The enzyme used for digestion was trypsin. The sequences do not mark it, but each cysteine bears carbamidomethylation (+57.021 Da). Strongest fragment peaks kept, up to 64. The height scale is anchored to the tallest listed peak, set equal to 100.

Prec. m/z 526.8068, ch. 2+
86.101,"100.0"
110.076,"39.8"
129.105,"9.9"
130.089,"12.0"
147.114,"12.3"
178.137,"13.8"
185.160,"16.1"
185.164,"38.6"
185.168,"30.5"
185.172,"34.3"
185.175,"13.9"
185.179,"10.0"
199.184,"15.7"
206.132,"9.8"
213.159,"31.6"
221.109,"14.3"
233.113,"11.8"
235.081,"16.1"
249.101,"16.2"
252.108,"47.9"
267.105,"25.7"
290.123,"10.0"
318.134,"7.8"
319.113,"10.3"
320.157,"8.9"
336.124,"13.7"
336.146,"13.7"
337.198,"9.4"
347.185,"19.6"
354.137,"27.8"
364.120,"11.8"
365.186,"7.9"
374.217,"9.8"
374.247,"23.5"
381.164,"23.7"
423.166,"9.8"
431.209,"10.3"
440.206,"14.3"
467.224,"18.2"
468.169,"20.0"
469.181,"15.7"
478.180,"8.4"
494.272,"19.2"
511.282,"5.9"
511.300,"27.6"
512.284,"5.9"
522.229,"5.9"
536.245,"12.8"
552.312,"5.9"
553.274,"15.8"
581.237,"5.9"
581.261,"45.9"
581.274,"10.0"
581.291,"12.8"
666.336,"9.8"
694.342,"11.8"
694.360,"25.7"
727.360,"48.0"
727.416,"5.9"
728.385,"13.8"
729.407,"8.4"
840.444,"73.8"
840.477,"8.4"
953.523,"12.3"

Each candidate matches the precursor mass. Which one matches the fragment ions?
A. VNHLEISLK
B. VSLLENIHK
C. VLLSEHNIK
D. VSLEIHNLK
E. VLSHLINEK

Selected: C, VLLSEHNIK. Looking at matched b and y ions, we get 2 for A, 3 for B, 7 for C, 4 for D and 4 for E.

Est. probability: 0.99
Fragment assignments:
147.114  y1
374.247  y3
511.300  y4
727.360  y6
840.444  y7
953.523  y8
213.159  b2
494.272  y4-NH3
185.164  a2
467.224  internal-LSEH